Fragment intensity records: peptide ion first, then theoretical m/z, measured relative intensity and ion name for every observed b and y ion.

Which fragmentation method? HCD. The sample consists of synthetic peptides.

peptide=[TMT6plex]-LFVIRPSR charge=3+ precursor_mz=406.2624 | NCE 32
175.119	509	y1
180.106	150	y3 2+
343.254	450	b1
359.204	999	y3
429.792	150	b5 2+
437.767	320	y7 2+
490.323	999	b2
521.834	250	b7 2+
589.391	849	b3
702.475	120	b4

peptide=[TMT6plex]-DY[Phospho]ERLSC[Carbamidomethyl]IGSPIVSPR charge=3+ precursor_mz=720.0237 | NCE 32
175.119	689	y1
272.172	360	y2
334.708	230	y6 2+
345.197	340	b1
359.204	360	y3
437.189	619	b4 2+
458.272	290	y4
493.731	240	b5 2+
537.247	559	b6 2+
617.262	400	b7 2+
668.409	769	y6
673.804	519	b8 2+
702.315	320	b9 2+
717.269	260	b3
721.401	539	y13 2+
745.831	599	b10 2+
755.441	340	y7
812.462	999	y8
850.899	729	b12 2+
900.434	659	b13 2+
925.547	280	y9
943.950	250	b14 2+
992.476	400	b15 2+
1085.577	190	y10
1172.609	320	y11
1285.693	250	y12

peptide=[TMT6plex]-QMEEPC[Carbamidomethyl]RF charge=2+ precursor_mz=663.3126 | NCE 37
166.086	50	y1
322.187	90	y2
358.229	509	b1
482.218	20	y3
489.269	310	b2
579.271	719	y4
580.773	130	b7 2+
618.312	669	b3
708.313	210	y5
747.354	999	b4
837.356	90	y6
844.407	30	b5
968.396	200	y7
1004.438	90	b6

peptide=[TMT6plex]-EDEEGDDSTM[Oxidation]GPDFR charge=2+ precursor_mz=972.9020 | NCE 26
175.119	50	y1
322.187	999	y2
359.213	70	b1
474.240	230	b2
534.267	20	y4
591.289	50	y5
603.282	70	b3
732.325	160	b4
738.324	20	y6
789.346	20	b5
839.372	20	y7
904.373	270	b6
926.404	260	y8
1019.400	410	b7
1041.431	150	y9
1106.432	30	b8
1207.480	30	b9
1213.479	60	y11
1342.522	30	y12
1354.515	40	b10
1411.537	30	b11
1471.564	70	y13
1586.591	20	y14
1623.617	280	b13
1770.685	10	b14

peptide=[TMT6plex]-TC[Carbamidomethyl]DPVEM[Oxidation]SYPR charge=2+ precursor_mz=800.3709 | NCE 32
175.119	40	y1
272.172	70	y2
331.218	90	b1
435.235	50	y3
491.249	50	b2
522.267	40	y4
606.275	999	b3
669.302	50	y5
703.328	20	b4
802.397	90	b5
994.466	310	y8
1078.475	10	b7
1109.493	10	y9
1165.507	20	b8
1269.524	20	y10
1328.570	30	b9

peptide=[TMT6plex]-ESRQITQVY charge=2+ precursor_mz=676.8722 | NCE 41
182.081	432	y1
281.150	119	y2
359.213	447	b1
365.706	418	b4 2+
422.248	134	b5 2+
446.245	224	b2
472.772	418	b6 2+
536.801	999	b7 2+
586.335	239	b8 2+
602.346	537	b3
730.405	89	b4
843.489	60	b5
907.500	15	y7
944.536	194	b6
994.532	313	y8
1072.595	149	b7

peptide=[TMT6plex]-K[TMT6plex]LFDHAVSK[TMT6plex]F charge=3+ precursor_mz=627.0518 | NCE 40
166.086	30	y1
294.218	60	b1 2+
350.760	80	b2 2+
424.294	60	b3 2+
459.274	20	y6 2+
481.807	999	b4 2+
523.344	70	y2
550.337	290	b5 2+
585.855	150	b6 2+
587.428	60	b1
610.376	220	y3
635.390	50	b7 2+
678.906	10	b8 2+
700.512	20	b2
709.445	170	y4
780.482	140	y5
847.581	10	b3
917.541	100	y6
962.608	90	b4
1032.568	10	y7

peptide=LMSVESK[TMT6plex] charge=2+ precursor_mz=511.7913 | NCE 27
245.132	380	b2
332.164	240	b3
346.213	30	y4 2+
376.276	220	y1
389.729	80	y5 2+
431.232	30	b4
455.249	90	y6 2+
463.308	629	y2
560.275	30	b5
592.350	999	y3
691.419	250	y4
778.451	899	y5
909.491	30	y6

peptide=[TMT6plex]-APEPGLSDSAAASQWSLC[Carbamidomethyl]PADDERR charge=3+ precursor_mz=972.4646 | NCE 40
166.114	40	y2 2+
175.119	929	y1
230.635	230	y3 2+
288.148	230	y4 2+
301.207	809	b1
331.220	220	y2
381.180	70	y6 2+
398.260	70	b2
429.707	180	y7 2+
460.263	300	y3
509.722	60	y8 2+
527.303	999	b3
566.264	50	y9 2+
575.290	280	y4
681.377	559	b5
794.461	430	b6
810.365	80	y13 2+
858.406	100	y7
881.493	100	b7
960.437	370	y17 2+
996.520	300	b8
1018.437	70	y8
1083.552	150	b9
1154.589	210	b10
1195.046	230	y22 2+
1225.626	220	b11
1296.663	120	b12
1308.093	90	y24 2+
1383.695	80	b13

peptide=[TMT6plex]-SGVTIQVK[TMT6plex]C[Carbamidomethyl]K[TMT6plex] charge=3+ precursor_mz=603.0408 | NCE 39
317.202	500	b1
374.224	500	b2
376.276	666	y1
447.286	333	y3 2+
473.292	833	b3
496.820	333	y4 2+
536.306	999	y2
560.849	500	y5 2+
574.340	999	b4
617.391	333	y6 2+
636.408	500	b8 2+
667.915	666	y7 2+
687.424	500	b5
716.423	166	b9 2+
745.960	333	y9 2+
815.482	500	b6
893.564	333	y3
914.551	166	b7
992.633	166	y4

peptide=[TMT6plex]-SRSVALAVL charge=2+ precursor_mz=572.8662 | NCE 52
132.102	230	y1
231.170	140	y2
317.202	190	b1
330.206	490	b4 2+
365.724	999	b5 2+
415.292	30	y4
422.266	350	b6 2+
457.785	50	b7 2+
473.303	170	b2
560.335	110	b3
659.404	300	b4
672.429	10	y7
730.441	509	b5
828.530	20	y8
843.525	180	b6
914.562	30	b7